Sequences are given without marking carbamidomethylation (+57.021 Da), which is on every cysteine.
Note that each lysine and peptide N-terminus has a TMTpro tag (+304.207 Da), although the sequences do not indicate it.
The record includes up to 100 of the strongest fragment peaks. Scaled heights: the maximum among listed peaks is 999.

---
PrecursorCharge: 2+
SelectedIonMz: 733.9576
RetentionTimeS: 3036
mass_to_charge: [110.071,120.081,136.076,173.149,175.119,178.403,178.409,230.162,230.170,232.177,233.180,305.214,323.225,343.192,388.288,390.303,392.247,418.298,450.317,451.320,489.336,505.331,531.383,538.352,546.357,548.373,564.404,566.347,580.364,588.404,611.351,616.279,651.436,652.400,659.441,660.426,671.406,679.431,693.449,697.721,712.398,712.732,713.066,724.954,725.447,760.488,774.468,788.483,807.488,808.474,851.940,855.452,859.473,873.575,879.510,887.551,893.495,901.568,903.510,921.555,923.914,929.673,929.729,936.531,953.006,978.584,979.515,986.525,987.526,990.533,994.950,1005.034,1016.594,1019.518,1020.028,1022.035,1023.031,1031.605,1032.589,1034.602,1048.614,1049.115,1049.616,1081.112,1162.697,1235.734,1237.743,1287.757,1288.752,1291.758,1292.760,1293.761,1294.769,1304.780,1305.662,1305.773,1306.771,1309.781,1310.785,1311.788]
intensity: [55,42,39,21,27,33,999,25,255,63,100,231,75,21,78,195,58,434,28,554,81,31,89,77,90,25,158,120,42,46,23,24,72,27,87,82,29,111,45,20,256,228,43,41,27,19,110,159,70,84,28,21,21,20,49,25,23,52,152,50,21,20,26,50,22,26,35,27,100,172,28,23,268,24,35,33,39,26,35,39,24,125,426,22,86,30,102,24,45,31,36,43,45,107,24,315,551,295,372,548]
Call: LAVADLEK (80%) / IQLEDIK (20%)
Fragment annotation, taking the likeliest candidate:
- intact tag, 305.21
- a1, 390.30
- b1, 418.30
- y1, 451.32
- b2, 489.34
- y2, 580.36
- b3, 588.40
- b4, 659.44
- y3, 693.45
- parent-18(2+), 724.95
- parent-17(2+), 725.45
- b5, 774.47
- y4, 808.47
- y5, 879.51
- b6, 887.55
- y6, 978.58
- b7, 1016.59
- y7-18, 1031.61
- y7-17, 1032.59
- y7, 1049.62

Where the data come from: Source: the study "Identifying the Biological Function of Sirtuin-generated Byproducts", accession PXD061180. Sample organism: Homo sapiens. Experimental condition: strain: HCT116; material: cell lysate; extract: soluble fraction after 48-58 °C heat gradient; multiplexed treatments: water control, O-acetyl-ADP-ribose, ADP-ribose, nicotinamide, NAD, AMP (1 mM each). The digestion used trypsin. Precursors were fragmented using HCD; instrument: Orbitrap Fusion Lumos.